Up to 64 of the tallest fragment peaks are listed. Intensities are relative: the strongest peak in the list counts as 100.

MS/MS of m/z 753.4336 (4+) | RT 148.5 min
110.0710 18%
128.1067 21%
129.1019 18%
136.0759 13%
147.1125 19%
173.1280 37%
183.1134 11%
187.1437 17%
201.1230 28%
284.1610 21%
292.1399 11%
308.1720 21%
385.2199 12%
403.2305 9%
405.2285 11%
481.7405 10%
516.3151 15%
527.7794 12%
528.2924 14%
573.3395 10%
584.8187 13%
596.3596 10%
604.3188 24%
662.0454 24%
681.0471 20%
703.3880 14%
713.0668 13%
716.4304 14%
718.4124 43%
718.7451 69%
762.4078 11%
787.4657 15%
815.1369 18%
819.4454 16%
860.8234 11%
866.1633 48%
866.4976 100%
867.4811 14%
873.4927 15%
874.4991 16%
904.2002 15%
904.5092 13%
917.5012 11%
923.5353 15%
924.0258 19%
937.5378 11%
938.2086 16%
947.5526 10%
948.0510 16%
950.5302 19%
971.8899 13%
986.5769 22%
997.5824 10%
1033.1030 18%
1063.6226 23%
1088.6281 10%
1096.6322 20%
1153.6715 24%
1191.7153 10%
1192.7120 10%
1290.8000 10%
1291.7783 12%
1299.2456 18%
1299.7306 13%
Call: VTTLPGHIQAVYVQNVVKLYASILQQK
Estimated probability: 99%
Mods: none; Formula: C139H228N36O38; Theoretical neutral mass: 3009.7015 Da; Mass error: +1.2 ppm; Bonds covered: 13 of 26; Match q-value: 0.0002; Taxon: Homo sapiens; Observed mass: 3009.705 Da; Order taken from the database: V1-T2, T3-L4, P5-I8, Q9-V11, Y12-V16, S22-I23
Fragment matches:
110.0710 18% <imm. H>
128.1067 21% <?>
129.1019 18% <y1-H2O>
136.0759 13% <imm. Y>
147.1125 19% <y1>
173.1280 37% <a2>
183.1134 11% <b2-H2O>
187.1437 17% <?>
201.1230 28% <b2>
284.1610 21% <b3-H2O>
292.1399 11% <internal PGH>
308.1720 21% <internal GHI>
385.2199 12% <y3-H2O>
403.2305 9% <y3>
405.2285 11% <internal LPGH>
481.7405 10% <?>
516.3151 15% <y4>
527.7794 12% <?>
528.2924 14% <?>
573.3395 10% <?>
584.8187 13% <?>
596.3596 10% <y10^2>
604.3188 24% <internal PGHIQA>
662.0454 24% <?>
681.0471 20% <?>
703.3880 14% <?>
713.0668 13% <?>
716.4304 14% <y6>
718.4124 43% <?>
718.7451 69% <?>
762.4078 11% <?>
787.4657 15% <y7>
815.1369 18% <?>
819.4454 16% <?>
860.8234 11% <?>
866.1633 48% <y23^3>
866.4976 100% <y23^3 isotope>
867.4811 14% <?>
873.4927 15% <?>
874.4991 16% <?>
904.2002 15% <?>
904.5092 13% <?>
917.5012 11% <?>
923.5353 15% <?>
924.0258 19% <?>
937.5378 11% <y25^3>
938.2086 16% <?>
947.5526 10% <y16^2>
948.0510 16% <y16^2 isotope>
950.5302 19% <y8>
971.8899 13% <?>
986.5769 22% <?>
997.5824 10% <?>
1033.1030 18% <?>
1063.6226 23% <y9>
1088.6281 10% <?>
1096.6322 20% <y19^2>
1153.6715 24% <?>
1191.7153 10% <y10>
1192.7120 10% <y10 isotope>
1290.8000 10% <y11>
1291.7783 12% <?>
1299.2456 18% <?>
1299.7306 13% <?>

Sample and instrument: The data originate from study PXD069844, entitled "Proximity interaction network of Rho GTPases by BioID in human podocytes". The sample was taken from Homo sapiens. Conditions of this sample: material: immortalized podocytes, streptavidin pulldown. Proteins were cut into peptides with trypsin. Data were collected on Orbitrap Fusion.